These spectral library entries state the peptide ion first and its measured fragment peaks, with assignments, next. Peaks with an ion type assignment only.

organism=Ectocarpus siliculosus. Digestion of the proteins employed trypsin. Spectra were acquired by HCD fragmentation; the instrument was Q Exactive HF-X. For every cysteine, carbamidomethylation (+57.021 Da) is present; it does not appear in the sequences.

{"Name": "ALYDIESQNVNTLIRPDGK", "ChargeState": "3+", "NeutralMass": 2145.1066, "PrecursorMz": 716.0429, "mz": [157.134, 185.129, 201.124, 204.135, 215.139, 216.098, 229.119, 243.133, 251.102, 279.098, 330.142, 348.192, 392.181, 416.216, 463.219, 572.317, 669.364, 677.873, 685.402, 712.884, 721.393, 776.909, 785.914, 798.483, 833.942, 842.456, 891.459, 899.533, 899.968, 972.995, 981.503, 1013.574, 1112.647, 1226.688, 1354.751, 1441.772], "intensity": [999, 533, 309, 329, 71, 130, 169, 117, 101, 349, 68, 66, 201, 297, 251, 415, 88, 68, 221, 71, 455, 177, 477, 166, 67, 308, 88, 209, 338, 76, 390, 675, 205, 262, 70, 185], "assignment": ["a2", "b2", "int DI-CO", "y2", "int TL", "int SQ", "int DI", "int IE", "int YD-CO", "int YD", "int SQN", "b3", "int LYD", "y4", "b4", "y5", "y12-NH3^2", "y12^2", "y6", "y13-NH3^2", "y13^2", "y14-H2O^2", "y14^2", "y7", "y15-NH3^2", "y15^2", "y16-NH3^2", "y8", "y16^2", "y17-NH3^2", "y17^2", "y9", "y10", "y11", "y12", "y13"]}
Probability: 0.99